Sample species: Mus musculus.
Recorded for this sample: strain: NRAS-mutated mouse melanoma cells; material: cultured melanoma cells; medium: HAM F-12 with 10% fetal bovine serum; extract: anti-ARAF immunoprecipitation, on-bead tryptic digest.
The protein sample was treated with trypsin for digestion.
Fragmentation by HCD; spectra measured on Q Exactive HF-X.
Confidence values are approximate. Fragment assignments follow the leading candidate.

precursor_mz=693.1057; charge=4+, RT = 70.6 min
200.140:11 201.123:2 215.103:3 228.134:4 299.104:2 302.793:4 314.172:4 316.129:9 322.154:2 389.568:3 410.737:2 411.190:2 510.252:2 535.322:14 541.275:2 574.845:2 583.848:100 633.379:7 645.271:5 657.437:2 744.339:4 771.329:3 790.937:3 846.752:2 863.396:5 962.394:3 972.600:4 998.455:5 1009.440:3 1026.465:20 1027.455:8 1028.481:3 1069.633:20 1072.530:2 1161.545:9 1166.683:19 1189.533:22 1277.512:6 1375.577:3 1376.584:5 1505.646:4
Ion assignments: a2 (200.140); b2 (228.134); int WE (316.129); y10+++ (389.568); int PPSE (411.190); int PPSEV (510.252); y9++ (535.322); y10-H2O++ (574.845); y10++ (583.848); y11++ (633.379); y5 (657.437); y13++ (790.937); b8 (863.396); y8 (972.600); b17-H2O++ (998.455); b9-NH3 (1009.440); b9 (1026.465); y9 (1069.633); y10 (1166.683); b10 (1189.533)
Potential peptides: {"NLGYRDSGYYWEVPPSEVQLLKR": "90%"}
Modifications: none
Formula: C127H189N33O37
Calculated monoisotopic mass: 2768.3922 Da
Explained intensity: 77%
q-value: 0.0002
From protein: Serine/threonine-protein kinase A-Raf (Araf, P04627)
Protein positions: 291-313
Species: Mus musculus
Observed mass: 2768.394 Da